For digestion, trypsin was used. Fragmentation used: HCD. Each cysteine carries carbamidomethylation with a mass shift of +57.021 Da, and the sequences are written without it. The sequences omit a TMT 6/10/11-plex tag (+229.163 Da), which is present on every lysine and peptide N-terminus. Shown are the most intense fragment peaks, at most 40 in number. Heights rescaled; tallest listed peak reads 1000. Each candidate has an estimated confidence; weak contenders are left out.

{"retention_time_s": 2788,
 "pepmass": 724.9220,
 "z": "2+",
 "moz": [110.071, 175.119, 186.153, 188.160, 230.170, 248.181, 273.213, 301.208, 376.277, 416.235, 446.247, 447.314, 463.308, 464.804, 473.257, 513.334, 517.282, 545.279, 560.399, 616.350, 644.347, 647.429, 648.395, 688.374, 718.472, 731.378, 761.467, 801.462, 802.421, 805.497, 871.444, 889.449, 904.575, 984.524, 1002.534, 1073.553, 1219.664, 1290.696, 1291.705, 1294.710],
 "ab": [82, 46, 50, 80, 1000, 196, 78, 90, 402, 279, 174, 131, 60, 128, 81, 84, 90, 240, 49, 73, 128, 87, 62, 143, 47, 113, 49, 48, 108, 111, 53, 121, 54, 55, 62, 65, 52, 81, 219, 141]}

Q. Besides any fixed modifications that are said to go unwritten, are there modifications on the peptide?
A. Negative.

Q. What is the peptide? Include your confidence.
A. TDLEIANSK
Probability correct: 99%
Alternatives: nothing close

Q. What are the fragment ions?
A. 376.277 is y1, 463.308 is y2, 648.395 is y4, 761.467 is y5, 446.247 is b2, 688.374 is b4, 801.462 is b5, 1073.553 is b8, 230.170 is tag ion

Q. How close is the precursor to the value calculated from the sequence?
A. Since the calculated m/z is 724.9217, the error works out to +0.4 ppm.